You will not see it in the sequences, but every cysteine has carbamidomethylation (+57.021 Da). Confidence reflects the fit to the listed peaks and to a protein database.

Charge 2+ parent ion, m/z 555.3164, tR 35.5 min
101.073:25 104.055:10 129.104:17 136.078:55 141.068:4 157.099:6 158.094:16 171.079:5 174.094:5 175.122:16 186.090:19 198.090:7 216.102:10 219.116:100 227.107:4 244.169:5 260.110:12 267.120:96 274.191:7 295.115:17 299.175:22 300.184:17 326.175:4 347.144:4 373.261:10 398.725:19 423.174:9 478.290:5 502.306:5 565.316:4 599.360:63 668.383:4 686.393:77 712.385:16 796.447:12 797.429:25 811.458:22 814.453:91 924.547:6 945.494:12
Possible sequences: {"NAIVFSPHPK": 0.90}
Modifications: none | Molecular formula: C52H80N14O13 | Precursor mass error: +13.8 ppm | Backbone bonds with an ion: 5 of 9 | Protein: Acetaldehyde dehydrogenase (BTBSAS_20015, A0A1D2LUF8) | Protein positions: 134-143 | Observed mass: 1108.618 Da
Ions assigned:
y1-18 129.104
a2 158.094
b2 186.090
y2 244.169
b3 299.175
y5 565.316
y6 712.385
y7 811.458
y8 924.547
Looks chimeric with: YMQSPEVVR (2+), giving y1 175.122, y2 274.191, b2 295.115, y3 373.261, b3 423.174, y4 502.306, y5 599.360, y6 686.393, y7 814.453, y8 945.494

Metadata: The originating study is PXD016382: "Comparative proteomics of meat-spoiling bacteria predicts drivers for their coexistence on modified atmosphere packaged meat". Experimental condition: material: bacterial cells; medium: meat simulation medium; time: exponential growth phase. The digesting enzyme was trypsin. Peptides were fragmented with HCD and the spectra were recorded on Q Exactive HF-X.